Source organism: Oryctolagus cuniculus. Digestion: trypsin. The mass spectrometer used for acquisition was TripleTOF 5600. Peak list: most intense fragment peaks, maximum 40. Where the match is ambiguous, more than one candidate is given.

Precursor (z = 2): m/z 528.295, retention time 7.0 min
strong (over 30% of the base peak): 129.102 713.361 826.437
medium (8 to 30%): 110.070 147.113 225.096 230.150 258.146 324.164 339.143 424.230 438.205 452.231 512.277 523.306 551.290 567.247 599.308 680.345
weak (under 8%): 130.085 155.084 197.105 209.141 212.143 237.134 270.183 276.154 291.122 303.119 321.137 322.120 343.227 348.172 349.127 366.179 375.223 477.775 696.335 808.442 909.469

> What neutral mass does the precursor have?
1054.575 Da [(m/z − 1.00728) × 2].

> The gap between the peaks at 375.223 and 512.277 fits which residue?
A residue mass of 137.059, that of histidine (H), matches the observed gap of 137.054.

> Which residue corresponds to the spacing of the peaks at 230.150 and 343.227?
Gap of 113.077 observed, consistent with residue mass 113.084 for leucine or isoleucine (L/I).

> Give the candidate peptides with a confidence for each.
TKINSHVEK (prob. 0.99)

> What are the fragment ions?
| m/z | ion |
|---|---|
| 147.113 | y1 |
| 276.154 | y2 |
| 375.223 | y3 |
| 512.277 | y4 |
| 599.308 | y5 |
| 713.361 | y6 |
| 826.437 | y7 |
| 477.775 | y8++ |
| 230.150 | b2 |
| 343.227 | b3 |
| 909.469 | b8 |
| 129.102 | y1-H2O |
| 130.085 | y1-NH3 |
| 258.146 | y2-H2O |
| 696.335 | y6-NH3 |
| 348.172 | y6-H2O++ |
| 808.442 | y7-H2O |
| 212.143 | b2-H2O |
| 225.096 | internal-SH |
| 237.134 | internal-HV |
| 324.164 | internal-SHV |
| 438.205 | internal-NSHV |
| 110.070 | immonium H |

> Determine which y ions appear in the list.
y1, y2, y3, y4, y5, y6, y7 and y8.

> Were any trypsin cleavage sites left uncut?
It contains 1, located after K2.

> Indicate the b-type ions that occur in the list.
b2, b3 and b8.